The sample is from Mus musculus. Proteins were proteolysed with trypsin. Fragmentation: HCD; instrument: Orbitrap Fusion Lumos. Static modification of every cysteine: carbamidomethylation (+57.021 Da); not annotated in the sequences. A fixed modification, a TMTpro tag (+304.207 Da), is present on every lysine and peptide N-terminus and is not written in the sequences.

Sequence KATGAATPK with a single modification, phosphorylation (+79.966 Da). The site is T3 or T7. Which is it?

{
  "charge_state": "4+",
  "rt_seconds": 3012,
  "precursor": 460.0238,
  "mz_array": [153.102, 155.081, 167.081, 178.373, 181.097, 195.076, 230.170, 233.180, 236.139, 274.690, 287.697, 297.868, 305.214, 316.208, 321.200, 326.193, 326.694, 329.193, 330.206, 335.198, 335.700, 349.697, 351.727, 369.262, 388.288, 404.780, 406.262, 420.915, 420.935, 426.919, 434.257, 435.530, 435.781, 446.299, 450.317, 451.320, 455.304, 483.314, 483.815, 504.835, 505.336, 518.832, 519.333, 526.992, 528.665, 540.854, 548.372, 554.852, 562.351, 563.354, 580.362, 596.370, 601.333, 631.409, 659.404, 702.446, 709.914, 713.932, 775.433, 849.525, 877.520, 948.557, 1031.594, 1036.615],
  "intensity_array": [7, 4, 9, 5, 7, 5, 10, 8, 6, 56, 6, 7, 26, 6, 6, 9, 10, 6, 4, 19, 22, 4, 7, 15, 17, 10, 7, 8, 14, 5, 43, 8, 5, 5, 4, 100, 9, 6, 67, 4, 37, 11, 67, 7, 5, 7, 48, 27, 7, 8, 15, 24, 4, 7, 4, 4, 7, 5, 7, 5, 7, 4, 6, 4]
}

The assignment to T7 agrees with b4 2+ at 483.815, b5 2+ at 519.333 and b6 2+ at 554.852, while the assignment to T3 does not. Result: site T7, KATGAAT[Phospho]PK.

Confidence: almost certain, 99%
Explained peaks: [(274.690, "y2 2+"), (305.214, "cleaved tag"), (316.208, "y3-H3PO4 2+"), (351.727, "y4-H3PO4 2+"), (369.262, "b1 2+"), (404.780, "b2 2+"), (435.530, "precursor-H3PO4 4+"), (435.781, "precursor-H3PO4 4+ M+1"), (446.299, "b3-H2O 2+"), (451.320, "y1"), (455.304, "b3 2+"), (483.815, "b4 2+"), (519.333, "b5 2+"), (548.372, "y2"), (554.852, "b6 2+"), (596.370, "b7-H3PO4 2+"), (631.409, "y3-H3PO4"), (702.446, "y4-H3PO4")]